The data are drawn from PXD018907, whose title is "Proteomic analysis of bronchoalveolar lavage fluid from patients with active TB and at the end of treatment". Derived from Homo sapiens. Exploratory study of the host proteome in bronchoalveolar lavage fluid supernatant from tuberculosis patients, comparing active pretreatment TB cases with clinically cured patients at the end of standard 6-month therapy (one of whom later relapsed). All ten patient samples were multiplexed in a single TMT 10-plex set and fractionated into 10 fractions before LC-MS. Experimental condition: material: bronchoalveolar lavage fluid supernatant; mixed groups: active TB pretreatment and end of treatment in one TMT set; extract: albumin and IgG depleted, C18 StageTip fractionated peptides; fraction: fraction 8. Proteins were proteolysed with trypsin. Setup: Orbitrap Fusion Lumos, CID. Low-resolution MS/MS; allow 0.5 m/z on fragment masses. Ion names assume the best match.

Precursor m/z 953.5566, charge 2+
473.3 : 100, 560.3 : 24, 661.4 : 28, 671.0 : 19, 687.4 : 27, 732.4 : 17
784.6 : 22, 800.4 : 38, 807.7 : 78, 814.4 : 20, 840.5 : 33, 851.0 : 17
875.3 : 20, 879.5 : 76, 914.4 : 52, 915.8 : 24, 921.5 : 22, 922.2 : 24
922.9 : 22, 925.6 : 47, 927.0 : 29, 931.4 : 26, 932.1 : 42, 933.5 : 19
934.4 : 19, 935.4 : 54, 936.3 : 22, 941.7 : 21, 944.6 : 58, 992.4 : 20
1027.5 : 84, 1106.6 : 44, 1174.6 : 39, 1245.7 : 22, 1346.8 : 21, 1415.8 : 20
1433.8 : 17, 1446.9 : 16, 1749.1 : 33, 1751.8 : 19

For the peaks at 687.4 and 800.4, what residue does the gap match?
Subtraction gives 113.0, which matches the residue mass of leucine or isoleucine (L/I) (113.1).

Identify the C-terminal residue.
K, that is, lysine.

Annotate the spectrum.
473.3: y2; 560.3: y3; 661.4: y4; 732.4: y5; 879.5: y6; 992.4: y7; 1106.6: y8; 1446.9: y11; 687.4: b4; 800.4: b5; 914.4: b6; 1027.5: b7; 1174.6: b8; 1245.7: b9; 1346.8: b10; 1433.8: b11; 1415.8: b11-H2O; 944.6: parent-H2O^2+

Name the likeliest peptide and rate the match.
1. [TMT6plex]-TENLLNIFATSPK[TMT6plex], 0.99

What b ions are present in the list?
b4, b5, b6, b7, b8, b9, b10 and b11.

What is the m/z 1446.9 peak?
You are looking at y11 at m/z 1446.9, which corresponds to the last 11 residues (NLLNIFATSPK), charge 1+.

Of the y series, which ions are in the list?
y2, y3, y4, y5, y6, y7, y8 and y11.